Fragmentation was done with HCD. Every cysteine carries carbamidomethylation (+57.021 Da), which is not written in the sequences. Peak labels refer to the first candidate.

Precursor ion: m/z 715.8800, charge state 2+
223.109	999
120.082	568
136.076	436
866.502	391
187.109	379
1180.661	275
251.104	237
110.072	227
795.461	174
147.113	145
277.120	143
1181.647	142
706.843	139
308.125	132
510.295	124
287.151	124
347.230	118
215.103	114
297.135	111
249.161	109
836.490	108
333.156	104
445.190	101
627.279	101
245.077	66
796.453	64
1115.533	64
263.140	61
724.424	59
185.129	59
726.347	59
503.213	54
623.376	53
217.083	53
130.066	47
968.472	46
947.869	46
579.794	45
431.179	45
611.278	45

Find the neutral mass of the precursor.
From (m/z − 1.00728) × 2 we get 1429.745 Da.

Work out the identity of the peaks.
Y immonium = 136.08, y1 = 147.11, internal LA = 185.13, a2 = 223.11, b2 = 251.10, b3 = 308.13, y3 = 347.23, y4 = 510.30, y5 = 623.38, y6 = 724.42, y7 = 795.46, y8 = 866.50, y12 = 1180.66

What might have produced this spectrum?
SYGSGLAATLYSLK
ID confidence: firm, 99%
Probably co-isolated: QWFELVTASDHP [z=2] - y6 = 627.28, y7 = 726.35, y9 = 968.47, y10 = 1115.53